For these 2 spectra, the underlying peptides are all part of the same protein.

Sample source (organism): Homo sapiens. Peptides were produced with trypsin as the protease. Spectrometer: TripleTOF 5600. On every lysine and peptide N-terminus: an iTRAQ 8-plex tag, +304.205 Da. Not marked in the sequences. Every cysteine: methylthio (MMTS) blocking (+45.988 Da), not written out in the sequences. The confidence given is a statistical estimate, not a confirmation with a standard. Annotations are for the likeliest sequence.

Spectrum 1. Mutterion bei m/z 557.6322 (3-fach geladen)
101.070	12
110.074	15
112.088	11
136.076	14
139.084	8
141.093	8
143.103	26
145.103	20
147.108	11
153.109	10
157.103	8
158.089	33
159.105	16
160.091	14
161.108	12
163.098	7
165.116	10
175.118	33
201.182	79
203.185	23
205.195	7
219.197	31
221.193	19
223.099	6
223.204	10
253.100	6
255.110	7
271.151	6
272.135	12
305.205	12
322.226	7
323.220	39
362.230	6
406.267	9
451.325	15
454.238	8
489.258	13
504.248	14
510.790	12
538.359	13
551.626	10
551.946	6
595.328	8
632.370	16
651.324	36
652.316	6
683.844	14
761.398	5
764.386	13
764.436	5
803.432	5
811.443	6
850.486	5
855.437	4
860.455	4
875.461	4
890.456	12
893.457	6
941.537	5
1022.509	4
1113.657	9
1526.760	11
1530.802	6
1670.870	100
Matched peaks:
  175.118 y1+
  504.248 y4+
  651.324 y5+
  893.457 y7+
  1022.509 y8+
  406.267 b1+
  454.238 b5++
  510.790 b6++
  272.135 y2-NH3+
  875.461 y7-H2O+
  632.370 b3-NH3+
  761.398 b4-NH3+
  890.456 b5-NH3+
  551.626 precursor-H2O+++
  551.946 precursor-NH3+++
  112.088 imm. R-NH3
What it could be:
- TSREEIFSQNR (firm)

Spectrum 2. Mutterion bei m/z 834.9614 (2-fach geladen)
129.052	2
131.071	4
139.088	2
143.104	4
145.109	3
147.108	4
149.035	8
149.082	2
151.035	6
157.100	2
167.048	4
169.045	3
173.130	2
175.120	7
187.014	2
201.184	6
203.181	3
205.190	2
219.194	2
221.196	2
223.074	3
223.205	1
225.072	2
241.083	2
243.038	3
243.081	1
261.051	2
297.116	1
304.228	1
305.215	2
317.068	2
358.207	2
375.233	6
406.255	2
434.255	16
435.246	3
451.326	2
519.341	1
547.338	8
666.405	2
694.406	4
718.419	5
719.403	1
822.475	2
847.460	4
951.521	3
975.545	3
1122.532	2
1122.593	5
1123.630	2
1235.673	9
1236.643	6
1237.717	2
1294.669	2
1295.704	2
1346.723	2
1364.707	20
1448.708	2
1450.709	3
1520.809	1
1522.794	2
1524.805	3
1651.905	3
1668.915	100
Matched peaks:
  175.120 y1+
  375.233 y3+
  718.419 y6+
  847.460 y7+
  1122.593 y9+
  1235.673 y10+
  434.255 b1+
  547.338 b2+
  694.406 b3+
  822.475 b4+
  951.521 b5+
  1294.669 b8+
  358.207 y3-NH3+
  1364.707 b9-NH3+
  406.255 a1+
  519.341 a2+
  666.405 a3+
  1668.915 precursor+
  305.215 cleaved tag
What it could be:
- ELFQETLESLR (firm)

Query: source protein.
Myosin-14 (MYH14, Q7Z406).